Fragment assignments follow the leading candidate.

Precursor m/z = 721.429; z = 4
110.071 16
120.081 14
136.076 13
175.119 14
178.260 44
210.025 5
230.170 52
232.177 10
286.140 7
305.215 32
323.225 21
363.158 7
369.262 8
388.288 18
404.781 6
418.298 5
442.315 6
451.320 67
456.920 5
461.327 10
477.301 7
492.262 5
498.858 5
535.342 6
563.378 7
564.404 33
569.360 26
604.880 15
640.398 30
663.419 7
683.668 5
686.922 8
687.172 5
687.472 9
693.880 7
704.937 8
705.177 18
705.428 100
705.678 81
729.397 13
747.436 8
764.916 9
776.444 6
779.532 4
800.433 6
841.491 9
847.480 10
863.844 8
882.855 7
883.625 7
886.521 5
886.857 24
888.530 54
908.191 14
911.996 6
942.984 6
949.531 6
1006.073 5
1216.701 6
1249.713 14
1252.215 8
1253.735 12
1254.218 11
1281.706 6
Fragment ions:
* 451.320 = y1 +K(+304.21)
* 883.625 = y2 +K(+304.21)
* 442.315 = y2++
* 498.858 = y3++ +L
* 563.378 = y4++ +E
* 663.419 = y6++ +AE
* 369.262 = b1++ +(+304.21)-K(+304.21)
* 404.781 = b2++ +A
* 461.327 = b3++ +I
* 569.360 = b5++ +TD
* 604.880 = b6++ +A
* 640.398 = b7++ +A
* 1216.701 = b14++
* 705.428 = parent-CH4SO++++
* 305.215 = intact tag
* 705.678 = parent-CH4SO++++ isotope
Proposed sequence: (+304.21)-K(+304.21)AITDAAMM(+15.99)AEELK(+304.21)K(+304.21)
P(correct): 0.50
Alternatives: (+304.21)-K(+304.21)AITDAAM(+15.99)MAEELK(+304.21)K(+304.21), probability 0.45

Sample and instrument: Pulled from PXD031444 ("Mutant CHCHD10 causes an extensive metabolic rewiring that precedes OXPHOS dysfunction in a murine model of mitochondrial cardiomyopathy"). organism=Mus musculus. Conditions of this sample: material: heart. The proteins were cleaved with trypsin. For these measurements the instrument was Orbitrap Fusion Lumos and fragmentation was done by HCD.